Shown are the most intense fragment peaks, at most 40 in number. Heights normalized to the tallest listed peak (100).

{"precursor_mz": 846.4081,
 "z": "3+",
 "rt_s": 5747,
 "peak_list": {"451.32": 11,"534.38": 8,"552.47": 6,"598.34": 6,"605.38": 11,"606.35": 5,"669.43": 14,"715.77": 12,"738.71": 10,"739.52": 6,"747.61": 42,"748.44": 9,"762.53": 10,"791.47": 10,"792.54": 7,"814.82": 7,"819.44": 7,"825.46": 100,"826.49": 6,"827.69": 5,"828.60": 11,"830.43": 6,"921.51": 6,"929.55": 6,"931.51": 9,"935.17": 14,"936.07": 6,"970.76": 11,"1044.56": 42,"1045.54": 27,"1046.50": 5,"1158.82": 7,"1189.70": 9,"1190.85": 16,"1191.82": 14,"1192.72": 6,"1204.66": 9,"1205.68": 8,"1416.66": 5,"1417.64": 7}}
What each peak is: 747.61 y9(2+), 1044.56 b7, 1045.54 b7 M+1, 935.17 b13(2+), 669.43 y3, 451.32 y1, 970.76 b14(2+), 738.71 y9-H2O(2+) or y9-NH3(2+), 1204.66 b8, 1205.68 b8 M+1, 830.43 b5, 598.34 y2, 929.55 b6, 1416.66 b10
Top candidate: (+304.21)-SGYAFVDC(+57.02)PDEHWAM(+15.99)K(+304.21) (0.99)
Modified residues: a TMTpro tag on the N-terminus, carbamidomethylation on C8, oxidation on M15 and a TMTpro tag on K16
Precursor mass error: +0.5 ppm
Matched intensity: 41%
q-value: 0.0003
From protein: Insulin-like growth factor 2 mRNA-binding protein 1 (IGF2BP1, Q9NZI8)
Residues: 37-52

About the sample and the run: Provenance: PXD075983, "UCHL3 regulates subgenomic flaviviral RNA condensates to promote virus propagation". The sample was sourced from Homo sapiens. Conditions of this sample: strain: HEK293; material: streptavidin pulldown of cell lysate; extract: biotinylated proteins (BASU proximity labelling, streptavidin enrichment); mixed conditions: ZIKV sfRNA-BoxB or control RNA motif, Zika virus or mock infection. The sample was digested using trypsin. Instrument and fragmentation method: Q Exactive HF, CID. Fragment m/z values are accurate only to about 0.5.